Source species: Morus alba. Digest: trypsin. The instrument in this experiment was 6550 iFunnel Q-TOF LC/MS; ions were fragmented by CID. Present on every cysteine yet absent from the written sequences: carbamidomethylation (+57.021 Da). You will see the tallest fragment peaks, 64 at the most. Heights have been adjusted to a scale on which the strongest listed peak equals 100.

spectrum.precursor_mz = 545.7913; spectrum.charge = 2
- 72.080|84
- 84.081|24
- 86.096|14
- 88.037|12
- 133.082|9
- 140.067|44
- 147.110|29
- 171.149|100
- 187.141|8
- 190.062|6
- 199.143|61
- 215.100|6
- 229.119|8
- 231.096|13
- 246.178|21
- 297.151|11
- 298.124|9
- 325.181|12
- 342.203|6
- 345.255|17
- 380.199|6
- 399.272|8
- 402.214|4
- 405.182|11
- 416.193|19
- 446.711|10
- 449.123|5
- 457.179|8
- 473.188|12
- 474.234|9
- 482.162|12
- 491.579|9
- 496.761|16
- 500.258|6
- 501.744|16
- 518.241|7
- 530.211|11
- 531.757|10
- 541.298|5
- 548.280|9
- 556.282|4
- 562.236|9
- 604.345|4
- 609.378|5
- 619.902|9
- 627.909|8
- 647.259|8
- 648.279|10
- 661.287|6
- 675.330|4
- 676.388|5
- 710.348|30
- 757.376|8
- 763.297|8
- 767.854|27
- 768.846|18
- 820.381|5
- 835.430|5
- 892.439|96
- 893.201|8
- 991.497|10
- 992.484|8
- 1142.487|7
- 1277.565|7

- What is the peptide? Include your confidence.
  VVGCACVVVK (high)

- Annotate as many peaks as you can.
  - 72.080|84 Imm-V
- 84.081|24 Imm-K-NH3
- 86.096|14 none
- 88.037|12 none
- 133.082|9 none
- 140.067|44 none
- 147.110|29 y1+
- 171.149|100 a2+
- 187.141|8 none
- 190.062|6 none
- 199.143|61 b2+
- 215.100|6 none
- 229.119|8 none
- 231.096|13 none
- 246.178|21 y2+
- 297.151|11 none
- 298.124|9 none
- 325.181|12 none
- 342.203|6 none
- 345.255|17 none
- 380.199|6 none
- 399.272|8 none
- 402.214|4 none
- 405.182|11 none
- 416.193|19 b4+
- 446.711|10 none
- 449.123|5 int GCAC
- 457.179|8 none
- 473.188|12 none
- 474.234|9 none
- 482.162|12 none
- 491.579|9 none
- 496.761|16 none
- 500.258|6 none
- 501.744|16 none
- 518.241|7 none
- 530.211|11 none
- 531.757|10 none
- 541.298|5 none
- 548.280|9 none
- 556.282|4 none
- 562.236|9 none
- 604.345|4 y5+
- 609.378|5 none
- 619.902|9 none
- 627.909|8 none
- 647.259|8 b6+
- 648.279|10 none
- 661.287|6 none
- 675.330|4 none
- 676.388|5 none
- 710.348|30 none
- 757.376|8 none
- 763.297|8 none
- 767.854|27 none
- 768.846|18 none
- 820.381|5 none
- 835.430|5 none
- 892.439|96 y8+
- 893.201|8 none
- 991.497|10 y9+
- 992.484|8 none
- 1142.487|7 none
- 1277.565|7 none

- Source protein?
  40S ribosomal protein S12 (L484_013506, W9R0I8, Morus notabilis), residues 113 to 122.

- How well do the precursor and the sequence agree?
  The error is +0.5 ppm, given a calculated m/z of 545.7910.